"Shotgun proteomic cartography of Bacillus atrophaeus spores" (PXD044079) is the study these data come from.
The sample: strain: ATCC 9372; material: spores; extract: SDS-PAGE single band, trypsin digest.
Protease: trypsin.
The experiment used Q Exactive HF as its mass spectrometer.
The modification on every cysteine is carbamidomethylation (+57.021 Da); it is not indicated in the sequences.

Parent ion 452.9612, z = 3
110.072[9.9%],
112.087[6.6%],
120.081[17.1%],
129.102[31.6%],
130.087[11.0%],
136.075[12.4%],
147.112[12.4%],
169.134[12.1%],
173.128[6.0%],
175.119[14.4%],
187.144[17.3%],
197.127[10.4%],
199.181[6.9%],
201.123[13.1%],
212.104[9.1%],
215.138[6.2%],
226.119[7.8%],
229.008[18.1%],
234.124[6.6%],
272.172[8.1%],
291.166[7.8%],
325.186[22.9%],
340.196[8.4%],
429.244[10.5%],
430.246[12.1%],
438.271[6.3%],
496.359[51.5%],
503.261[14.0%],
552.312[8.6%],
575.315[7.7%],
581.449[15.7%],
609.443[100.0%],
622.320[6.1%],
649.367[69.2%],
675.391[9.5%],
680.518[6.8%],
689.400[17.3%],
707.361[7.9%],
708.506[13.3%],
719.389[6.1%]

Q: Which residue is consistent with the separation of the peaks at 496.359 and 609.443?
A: The step is 113.084; leucine or isoleucine (L/I) has residue mass 113.084 and matches it.

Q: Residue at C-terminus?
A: K, lysine.

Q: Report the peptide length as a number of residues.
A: It has 11 residues.

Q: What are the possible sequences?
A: RLILLVPNKYK (99%)

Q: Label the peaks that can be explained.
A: immonium R-NH3 (112.09); y1-H2O (129.10); y1-NH3 (130.09); immonium Y (136.08); y1 (147.11); int. VP-CO (169.13); int. VP (197.13); int. PN (212.10); y5++ (325.19); int. PNK (340.20); y3 (438.27); b4 (496.36); int. PNKY (503.26); y4 (552.31); a5 (581.45); b5 (609.44); y5 (649.37); a6 (680.52); b6 (708.51)